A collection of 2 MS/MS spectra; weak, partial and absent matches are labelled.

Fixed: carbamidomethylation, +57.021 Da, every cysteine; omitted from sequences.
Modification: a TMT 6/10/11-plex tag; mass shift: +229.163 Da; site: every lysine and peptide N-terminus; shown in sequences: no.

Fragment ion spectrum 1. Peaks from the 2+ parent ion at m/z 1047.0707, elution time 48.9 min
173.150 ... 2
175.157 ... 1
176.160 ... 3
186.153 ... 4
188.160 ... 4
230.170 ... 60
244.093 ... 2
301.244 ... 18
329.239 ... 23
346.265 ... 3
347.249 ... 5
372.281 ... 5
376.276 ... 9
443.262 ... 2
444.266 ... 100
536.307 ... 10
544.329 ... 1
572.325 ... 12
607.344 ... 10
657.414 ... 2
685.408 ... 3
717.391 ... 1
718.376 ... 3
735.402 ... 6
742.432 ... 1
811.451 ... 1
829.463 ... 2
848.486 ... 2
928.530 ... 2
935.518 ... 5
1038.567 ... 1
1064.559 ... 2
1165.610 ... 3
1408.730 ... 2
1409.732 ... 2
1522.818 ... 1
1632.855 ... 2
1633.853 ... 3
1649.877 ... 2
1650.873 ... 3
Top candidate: VN(+0.98)QIGSVTESIQACK
Confidence: moderate
Not ruled out: VN(+0.98)QIGSVTESLQACK - very low
These differ only by I and L, which have the same mass.
Annotated peaks under the best match:
376.276  y1
536.307  y2
607.344  y3
735.402  y4
848.486  y5
935.518  y6
1064.559  y7
1165.610  y8
1408.730  y11
1649.877  y13
329.239  b1
444.266  b2
572.325  b3
685.408  b4
742.432  b5
829.463  b6
928.530  b7
717.391  y4-H2O
718.376  y4-NH3
1632.855  y13-NH3
811.451  b6-H2O
301.244  a1
544.329  a3
657.414  a4
244.093  internal N(+0.98)Q
230.170  intact tag
1409.732  y11 iso1
1633.853  y13-NH3 iso1
1650.873  y13 iso1

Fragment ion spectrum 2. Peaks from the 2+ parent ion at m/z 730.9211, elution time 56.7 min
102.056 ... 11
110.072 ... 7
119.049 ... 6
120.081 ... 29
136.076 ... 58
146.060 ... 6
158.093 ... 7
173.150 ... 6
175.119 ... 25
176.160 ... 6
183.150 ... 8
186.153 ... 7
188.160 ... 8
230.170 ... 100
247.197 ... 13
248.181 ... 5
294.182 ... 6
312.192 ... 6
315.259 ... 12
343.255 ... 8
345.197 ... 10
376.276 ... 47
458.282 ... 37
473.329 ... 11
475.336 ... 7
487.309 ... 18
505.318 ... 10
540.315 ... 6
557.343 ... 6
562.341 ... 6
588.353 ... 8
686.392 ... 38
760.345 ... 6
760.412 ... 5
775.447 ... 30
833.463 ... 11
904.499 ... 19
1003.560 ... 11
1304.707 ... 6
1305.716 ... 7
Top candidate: LDIDFAPITAR
Confidence: moderate
Annotated peaks:
175.119  y1
557.343  y5
775.447  y7
1003.560  y9
343.255  b1
458.282  b2
686.392  b4
833.463  b5
904.499  b6
158.093  y1-NH3
540.315  y5-NH3
315.259  a1
294.182  internal PIT-H2O
312.192  internal PIT
120.081  F immonium
230.170  intact tag

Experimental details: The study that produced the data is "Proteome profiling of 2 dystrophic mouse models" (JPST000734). Taxon: Mus musculus. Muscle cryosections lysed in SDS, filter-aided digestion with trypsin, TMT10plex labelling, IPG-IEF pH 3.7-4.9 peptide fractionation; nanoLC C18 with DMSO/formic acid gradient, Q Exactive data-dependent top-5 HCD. Experimental condition: strain: C57BL/6 background; material: tibialis anterior muscle; health: mixed: healthy and Duchenne muscular dystrophy models; time: 16 weeks of age; multiplexed genotypes: wild type, mdx, mdx52 (3 mice each); fraction: IEF fraction 25. Peptides were generated by digestion with trypsin. Tandem mass spectra were obtained on Q Exactive by means of HCD fragmentation.